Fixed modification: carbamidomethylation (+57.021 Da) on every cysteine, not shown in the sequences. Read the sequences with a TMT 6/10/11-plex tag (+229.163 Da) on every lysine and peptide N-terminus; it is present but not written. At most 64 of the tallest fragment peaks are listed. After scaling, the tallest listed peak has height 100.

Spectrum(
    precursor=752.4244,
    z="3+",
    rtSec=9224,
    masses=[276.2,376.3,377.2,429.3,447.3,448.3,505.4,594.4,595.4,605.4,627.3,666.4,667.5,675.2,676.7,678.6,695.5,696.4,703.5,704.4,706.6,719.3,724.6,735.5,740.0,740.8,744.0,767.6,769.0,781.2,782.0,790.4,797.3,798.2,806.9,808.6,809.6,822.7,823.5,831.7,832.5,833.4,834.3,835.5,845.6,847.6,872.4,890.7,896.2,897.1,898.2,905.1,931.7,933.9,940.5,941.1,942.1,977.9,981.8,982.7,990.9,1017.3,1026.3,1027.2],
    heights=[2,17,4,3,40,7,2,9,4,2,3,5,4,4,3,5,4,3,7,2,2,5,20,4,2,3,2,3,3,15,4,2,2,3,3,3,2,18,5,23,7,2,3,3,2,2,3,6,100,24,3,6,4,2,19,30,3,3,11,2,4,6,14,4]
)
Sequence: ETAAEILFDEVLTFAK - 90%
Mods: only the fixed ones
Elemental formula: C99[13C]8H169N19[15N]2O31
Precursor mass error: +0.5 ppm
Intensity explained: 52%
Bond coverage: 6 of 15
Protein's organism: Homo sapiens
Order not fixed by the main ion series: E1-I6, L7-V11
Peak labels: b14-H2O²⁺ 896.2; y2 447.3; b13²⁺ 831.7; b11²⁺ 724.6; b13-H2O²⁺ 822.7; y1 376.3; b12²⁺ 781.2; y3 594.4; y2 iso1 448.3; y4 695.5; y3 iso1 595.4; y1 iso1 377.2; y5 808.6; y10²⁺ 706.6

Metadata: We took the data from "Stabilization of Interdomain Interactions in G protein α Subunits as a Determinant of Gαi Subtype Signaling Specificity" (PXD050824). In terms of species, the sample is from Homo sapiens. The peptides come from proteins digested with trypsin. Measured on Orbitrap Fusion (CID). Expect fragment mass errors of up to 0.5 m/z.